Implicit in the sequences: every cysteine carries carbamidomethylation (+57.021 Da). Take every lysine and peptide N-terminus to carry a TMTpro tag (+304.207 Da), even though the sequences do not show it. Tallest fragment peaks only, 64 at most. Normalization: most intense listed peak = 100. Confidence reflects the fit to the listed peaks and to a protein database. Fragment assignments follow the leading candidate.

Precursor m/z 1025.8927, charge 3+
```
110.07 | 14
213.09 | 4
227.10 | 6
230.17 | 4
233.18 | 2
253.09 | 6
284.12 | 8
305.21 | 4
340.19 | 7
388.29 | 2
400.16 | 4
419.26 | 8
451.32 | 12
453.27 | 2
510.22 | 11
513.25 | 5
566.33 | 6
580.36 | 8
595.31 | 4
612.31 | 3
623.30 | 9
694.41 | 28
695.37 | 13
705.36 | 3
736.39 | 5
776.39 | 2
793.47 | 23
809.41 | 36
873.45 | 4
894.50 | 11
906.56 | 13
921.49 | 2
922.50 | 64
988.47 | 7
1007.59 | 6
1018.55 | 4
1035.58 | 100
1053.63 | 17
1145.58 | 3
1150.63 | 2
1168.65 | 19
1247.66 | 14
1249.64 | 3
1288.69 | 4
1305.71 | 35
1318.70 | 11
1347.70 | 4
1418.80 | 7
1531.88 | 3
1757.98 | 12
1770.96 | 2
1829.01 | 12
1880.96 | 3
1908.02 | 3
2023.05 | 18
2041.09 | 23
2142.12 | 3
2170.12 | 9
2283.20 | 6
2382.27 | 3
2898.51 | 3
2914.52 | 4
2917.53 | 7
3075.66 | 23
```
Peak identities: 110.07 H immonium | 213.09 internal PD | 227.10 internal PE | 253.09 internal HD | 284.12 internal PDA | 305.21 tag ion | 340.19 internal PEL | 400.16 internal HDF | 419.26 b1 | 451.32 y1 | 453.27 internal PELI | 510.22 internal PDAPE | 513.25 internal IHDF | 566.33 b2 | 580.36 y2 | 623.30 internal PDAPEL | 694.41 y3 | 695.37 b3 | 705.36 internal PELIHD | 793.47 y4 | 809.41 b4 | 894.50 a5 | 906.56 y5 | 922.50 b5 | 1007.59 a6 | 1018.55 b6-17 | 1035.58 b6 | 1053.63 y6 | 1150.63 y7-18 | 1168.65 y7 | 1247.66 b8 | 1288.69 y8-17 | 1305.71 y8 | 1318.70 b9 | 1418.80 y9 | 1531.88 y10 | 1757.98 y12 | 1770.96 b13 | 1829.01 y13 | 1908.02 b14 | 2023.05 b15 | 2041.09 y15 | 2142.12 a16 | 2170.12 b16 | 2283.20 b17 | 2382.27 b18 | 3075.66 precursor
Candidates:
1) NFENLIPDAPELIHDFLVNEK (0.99)
Mods: only the fixed ones
Precursor mass error: -0.4 ppm
Matched intensity: 91%
Order not fixed by the main ion series: P7-D8, P10-E11

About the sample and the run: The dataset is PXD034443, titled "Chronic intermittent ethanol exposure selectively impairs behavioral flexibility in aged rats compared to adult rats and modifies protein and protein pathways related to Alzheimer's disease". The sample under study is from Rattus norvegicus. Sample conditions: material: hippocampus; time: aged (70 weeks old at start); tmt mix: ethanol gavage and water gavage rats; fraction: 4. enzyme=trypsin. The peptides were measured on Q Exactive HF.